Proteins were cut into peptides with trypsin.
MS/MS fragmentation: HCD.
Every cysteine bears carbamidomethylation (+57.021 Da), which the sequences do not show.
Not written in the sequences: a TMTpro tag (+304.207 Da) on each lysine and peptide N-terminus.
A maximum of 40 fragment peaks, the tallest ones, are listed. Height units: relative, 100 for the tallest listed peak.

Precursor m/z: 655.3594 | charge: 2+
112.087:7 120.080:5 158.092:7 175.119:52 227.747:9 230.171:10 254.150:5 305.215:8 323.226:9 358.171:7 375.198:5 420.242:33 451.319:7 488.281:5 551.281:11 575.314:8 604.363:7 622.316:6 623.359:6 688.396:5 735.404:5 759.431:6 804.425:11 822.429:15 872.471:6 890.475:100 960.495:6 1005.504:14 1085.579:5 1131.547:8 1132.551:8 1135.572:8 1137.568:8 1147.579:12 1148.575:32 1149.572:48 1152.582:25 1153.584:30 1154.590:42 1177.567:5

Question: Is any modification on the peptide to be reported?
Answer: Yes, deamidation on N1.

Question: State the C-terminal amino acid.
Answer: R, that is, arginine.

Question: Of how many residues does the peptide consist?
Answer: It has 9 residues.

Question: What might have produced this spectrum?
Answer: {"N(+0.98)MALSIAER": "confident, 99%"}

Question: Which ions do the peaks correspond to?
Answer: imm. R-NH3 (112.087) | y1-NH3 (158.092) | y1 (175.119) | whole tag (305.215) | y3-NH3 (358.171) | y3 (375.198) | b1 (420.242) | y4 (488.281) | b2 (551.281) | y5 (575.314) | b3 (622.316) | y6 (688.396) | b4 (735.404) | y7 (759.431) | b5-H2O (804.425) | b5 (822.429) | y8-H2O (872.471) | y8 (890.475)

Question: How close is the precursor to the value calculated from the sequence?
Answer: Calculated m/z: 655.3589; error: +0.8 ppm.